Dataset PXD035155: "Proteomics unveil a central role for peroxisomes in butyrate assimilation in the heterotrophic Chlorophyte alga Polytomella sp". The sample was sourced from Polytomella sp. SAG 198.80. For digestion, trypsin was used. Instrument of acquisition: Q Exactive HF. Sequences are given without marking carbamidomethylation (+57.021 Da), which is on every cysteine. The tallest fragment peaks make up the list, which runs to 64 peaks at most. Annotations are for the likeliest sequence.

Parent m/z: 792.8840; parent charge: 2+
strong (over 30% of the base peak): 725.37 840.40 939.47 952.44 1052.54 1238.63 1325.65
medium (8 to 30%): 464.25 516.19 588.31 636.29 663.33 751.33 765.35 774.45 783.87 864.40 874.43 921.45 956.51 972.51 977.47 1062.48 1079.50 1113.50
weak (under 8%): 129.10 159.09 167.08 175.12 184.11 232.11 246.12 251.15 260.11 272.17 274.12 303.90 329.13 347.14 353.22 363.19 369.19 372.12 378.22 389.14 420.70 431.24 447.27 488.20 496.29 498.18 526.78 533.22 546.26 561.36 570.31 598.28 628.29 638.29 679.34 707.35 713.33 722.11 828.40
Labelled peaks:
ion	m/z
y1 +R	175.12
y2 +P	272.17
y5 +TTN	588.31
y6 +H	725.37
y6²⁺	363.19
y7 +D	840.40
y7²⁺	420.70
y8 +V	939.47
y9 +L	1052.54
y9²⁺	526.78
y10 +W	1238.63
y11 +S	1325.65
y11²⁺	663.33
b2 +QM	260.11
b3 +S	347.14
b4 +W	533.22
y3-NH3	369.19
y5-H2O	570.31
y6-H2O	707.35
y8-H2O	921.45
b3-H2O	329.13
b4-NH3	516.19
b5-H2O	628.29
a2	232.11
p-H2O²⁺	783.87
int. SW-CO	246.12
int. SW	274.12
W immonium	159.09
Rank 1: QMSWLVDHTTNPR (confident, 99%)
Molecular formula: C68H105N21O21S; Error: +1.3 ppm; Matched intensity: 64%; Bonds covered: 9 of 12; Protein: glucose-1-phosphate adenylyltransferase (PPAR00522_LOCUS6179, A0A6U0V060); Residues: 191-203; Observed mass: 1583.753 Da; Stretches of unproven order: Q1-M2, T9-N11